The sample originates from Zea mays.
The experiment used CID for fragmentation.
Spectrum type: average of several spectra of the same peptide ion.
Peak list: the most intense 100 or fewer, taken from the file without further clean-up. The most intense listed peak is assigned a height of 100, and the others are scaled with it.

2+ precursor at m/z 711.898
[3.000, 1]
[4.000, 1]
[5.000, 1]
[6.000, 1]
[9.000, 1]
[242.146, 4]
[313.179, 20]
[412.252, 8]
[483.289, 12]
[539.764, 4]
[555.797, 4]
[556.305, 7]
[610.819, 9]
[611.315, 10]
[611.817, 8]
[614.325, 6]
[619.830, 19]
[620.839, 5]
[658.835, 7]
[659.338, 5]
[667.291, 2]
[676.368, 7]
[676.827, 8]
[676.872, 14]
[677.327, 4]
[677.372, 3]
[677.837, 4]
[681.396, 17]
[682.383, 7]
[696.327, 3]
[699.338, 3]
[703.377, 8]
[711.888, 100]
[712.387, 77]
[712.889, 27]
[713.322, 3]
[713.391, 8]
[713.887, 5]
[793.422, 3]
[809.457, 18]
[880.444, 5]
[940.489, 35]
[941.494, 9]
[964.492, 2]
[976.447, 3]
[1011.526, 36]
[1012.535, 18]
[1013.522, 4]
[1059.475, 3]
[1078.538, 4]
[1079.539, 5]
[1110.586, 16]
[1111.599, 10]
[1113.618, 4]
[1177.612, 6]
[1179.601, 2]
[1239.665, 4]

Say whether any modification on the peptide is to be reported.
No, there is none to report.

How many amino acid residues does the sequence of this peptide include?
13 amino acid residues.

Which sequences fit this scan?
ALQVAMQHQAVVK (confidence 0.99)

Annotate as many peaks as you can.
| m/z | ion |
|---|---|
| 242.15 | int LQ |
| 313.18 | b3 |
| 412.25 | b4 |
| 483.29 | b5 |
| 539.76 | b10(2+) |
| 555.80 | y10(2+) |
| 611.32 | y11-NH3(2+) |
| 611.82 | y11-NH3(2+)+i |
| 614.33 | b6 |
| 619.83 | y11(2+) |
| 676.37 | y12(2+) |
| 681.40 | y6 |
| 703.38 | parent-NH3(2+) |
| 711.89 | parent(2+) |
| 712.39 | parent(2+)+i |
| 712.89 | parent(2+)+2i |
| 713.39 | parent(2+)+3i |
| 809.46 | y7 |
| 940.49 | y8 |
| 941.49 | y8+i |
| 1011.53 | y9 |
| 1012.54 | y9+i |
| 1013.52 | y9+2i |
| 1078.54 | b10 |
| 1079.54 | b10+i |
| 1110.59 | y10 |
| 1111.60 | y10+i |
| 1177.61 | b11 |

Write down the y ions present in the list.
y6, y7, y8, y9, y10, y11 and y12.

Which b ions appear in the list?
b3, b4, b5, b6, b10 and b11.

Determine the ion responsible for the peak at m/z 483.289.
The signal at m/z 483.289 corresponds to b5, namely the first 5 residues (ALQVA), charge 1+.